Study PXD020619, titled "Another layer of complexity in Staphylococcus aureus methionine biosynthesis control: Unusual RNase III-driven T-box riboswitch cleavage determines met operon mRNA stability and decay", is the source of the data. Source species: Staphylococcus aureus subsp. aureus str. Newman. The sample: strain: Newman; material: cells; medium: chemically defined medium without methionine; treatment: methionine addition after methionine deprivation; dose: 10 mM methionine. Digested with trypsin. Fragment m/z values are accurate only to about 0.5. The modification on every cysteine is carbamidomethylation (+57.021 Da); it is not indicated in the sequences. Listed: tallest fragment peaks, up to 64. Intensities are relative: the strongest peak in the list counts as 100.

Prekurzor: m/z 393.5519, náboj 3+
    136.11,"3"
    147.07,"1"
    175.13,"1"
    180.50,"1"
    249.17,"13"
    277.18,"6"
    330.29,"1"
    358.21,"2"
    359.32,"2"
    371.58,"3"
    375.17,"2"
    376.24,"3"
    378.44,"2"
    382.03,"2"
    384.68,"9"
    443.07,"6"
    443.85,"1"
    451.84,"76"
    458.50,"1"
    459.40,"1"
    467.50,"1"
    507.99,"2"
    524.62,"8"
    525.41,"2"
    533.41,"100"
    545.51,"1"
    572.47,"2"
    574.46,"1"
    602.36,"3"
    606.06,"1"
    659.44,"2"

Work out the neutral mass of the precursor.
Neutral mass: 1177.634 Da; formula: (m/z − 1.00728) × 3.

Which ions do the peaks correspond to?
y8++	451.84
y9++	533.41
b2+	277.18
y9-H2O++	524.62
a2+	249.17
Y immonium	136.11

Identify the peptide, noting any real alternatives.
IYDKNGELVK (confidence 99%)

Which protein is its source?
Penicillin binding protein 2 (pbpB, A0A0H3KCS5), residues 77 to 86.

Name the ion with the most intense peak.
m/z 533.41, ion y9++, the last 9 residues (YDKNGELVK), charge 2+.

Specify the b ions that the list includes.
b2.